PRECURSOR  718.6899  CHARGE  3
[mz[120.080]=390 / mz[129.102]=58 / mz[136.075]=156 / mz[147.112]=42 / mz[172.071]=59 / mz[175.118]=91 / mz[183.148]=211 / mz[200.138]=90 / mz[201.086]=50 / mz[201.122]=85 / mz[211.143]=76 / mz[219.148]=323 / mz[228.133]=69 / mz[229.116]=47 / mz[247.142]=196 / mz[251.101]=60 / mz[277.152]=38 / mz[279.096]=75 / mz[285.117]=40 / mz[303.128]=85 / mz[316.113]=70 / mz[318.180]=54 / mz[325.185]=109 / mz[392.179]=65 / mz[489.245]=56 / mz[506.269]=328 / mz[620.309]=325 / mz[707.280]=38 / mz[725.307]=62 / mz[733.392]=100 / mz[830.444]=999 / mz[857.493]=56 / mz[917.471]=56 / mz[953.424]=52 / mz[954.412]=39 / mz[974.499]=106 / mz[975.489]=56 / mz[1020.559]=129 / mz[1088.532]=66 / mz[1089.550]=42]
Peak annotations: 175.118 [y1 +R], 506.269 [y4 +P[+15.9949]FA], 620.309 [y5 +N], 733.392 [y6 +I], 830.444 [y7 +P], 917.471 [y8 +S], 974.499 [y9 +G], 1088.532 [y10 +N], 247.142 [b2 +VF], 318.180 [b3 +A], 725.307 [b6 +EDY], 953.424 [b8 +LD], 489.245 [y4-NH3], 219.148 [a2], 172.071 [internal NG], 183.148 [internal PI-CO], 200.138 [internal IN-CO], 201.086 [internal AE], 201.122 [internal LD-CO], 211.143 [internal PI], 228.133 [internal IN], 229.116 [internal LD], 251.101 [internal DY-CO], 277.152 [internal YL], 279.096 [internal DY], 316.113 [internal AED], 325.185 [internal PIN], 392.179 [internal DYL], 120.080 [Imm-F], 136.075 [Imm-Y]
Putative peptide: VFAEDYLDINGSPINP[+15.9949]FAR (fair)

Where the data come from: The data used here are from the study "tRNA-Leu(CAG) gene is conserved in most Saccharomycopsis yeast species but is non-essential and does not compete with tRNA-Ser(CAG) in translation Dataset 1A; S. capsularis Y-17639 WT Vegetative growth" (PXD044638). Taxonomy: Saccharomycopsis capsularis. Sample conditions: strain: NRRL Y-17639; genotype: wild type; material: cells; medium: YPD agar; time: vegetative growth, 3 days. Proteolysis: trypsin. Instrument: Q Exactive. Where isotope peaks gave a fragment's charge, it was converted to its singly charged m/z.